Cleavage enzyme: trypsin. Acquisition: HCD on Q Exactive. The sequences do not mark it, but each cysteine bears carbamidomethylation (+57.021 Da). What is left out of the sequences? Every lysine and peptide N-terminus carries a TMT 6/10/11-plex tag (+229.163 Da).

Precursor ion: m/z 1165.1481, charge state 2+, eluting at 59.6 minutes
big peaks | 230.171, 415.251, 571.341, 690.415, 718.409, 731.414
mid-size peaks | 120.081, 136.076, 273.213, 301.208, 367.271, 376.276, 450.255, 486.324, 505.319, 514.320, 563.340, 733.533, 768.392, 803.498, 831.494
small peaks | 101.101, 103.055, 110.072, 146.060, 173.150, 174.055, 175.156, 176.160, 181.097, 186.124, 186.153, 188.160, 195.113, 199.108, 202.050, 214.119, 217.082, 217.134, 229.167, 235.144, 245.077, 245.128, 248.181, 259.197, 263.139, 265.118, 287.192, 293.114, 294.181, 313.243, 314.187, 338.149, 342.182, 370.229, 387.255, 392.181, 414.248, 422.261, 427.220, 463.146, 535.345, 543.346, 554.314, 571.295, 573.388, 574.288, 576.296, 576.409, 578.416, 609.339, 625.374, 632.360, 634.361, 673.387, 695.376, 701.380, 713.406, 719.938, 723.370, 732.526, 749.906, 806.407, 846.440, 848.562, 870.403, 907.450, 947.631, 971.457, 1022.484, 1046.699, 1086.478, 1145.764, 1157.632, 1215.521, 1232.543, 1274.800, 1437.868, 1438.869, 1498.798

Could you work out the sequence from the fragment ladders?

Precursor neutral mass is 2328.282 Da (m/z 1165.1481, charge state 2+).

y ladder from the C-terminus, baseline water + proton = 19.018:
y1 376.276: +357.258 = K(+229.16)
y2 505.319: +129.043 = E
y3 634.361: +129.042 = E
y4 731.414: +97.053 = P
y5 846.440: +115.026 = D
y? 1157.632: +311.192 = a gap that this step does not resolve
y? 1498.798: +341.166 = a gap that this step does not resolve
Difference between MH+ and the last y ion: 830.49 = a gap that this step does not resolve

The b series is read from the N-terminus and starts from a proton (1.007):
b1 301.208: +300.201 = A with the terminal +229.16
b2 415.251: +114.043 = N
b3 514.320: +99.069 = V
b4 571.341: +57.021 = G
b5 718.409: +147.068 = F
b6 831.494: +113.085 = L/I

Together the steps give ANVGFL{341.166}{311.192}DPEEK, with each open stretch written as its mass. L = Leu or Ile.

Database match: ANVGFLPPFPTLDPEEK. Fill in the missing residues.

341.166 Da is PPF, whose residues add up to 341.174.
311.192 Da is PTL, whose residues add up to 311.185.
Whole peptide: calculated 2328.277 Da, measured 2328.282.

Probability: 99%
Annotated peaks: 731.414: y4 | 718.409: b5 | 230.171: tag ion | 571.341: b4 | 690.415: a5 | 415.251: b2 | 376.276: y1 | 831.494: b6 | 486.324: a3 | 301.208: b1 | 120.081: imm(F) | 505.319: y2 | 514.320: b3 | 803.498: a6 | 273.213: a1 | 342.182: int. PPF | 427.220: int. PTLD | 387.255: a2 | 1157.632: y8 | 749.906: y11++ | 1498.798: y11 | 634.361: y3 | 846.440: y5 | 217.134: int. PF-CO | 214.119: int. NV | 554.314: b4-NH3 | 701.380: y10++ | 195.113: int. PP | 245.128: int. PF | 199.108: int. PT | 543.346: a4 | 186.124: int. NV-CO | 713.406: y4-H2O | 181.097: int. PT-H2O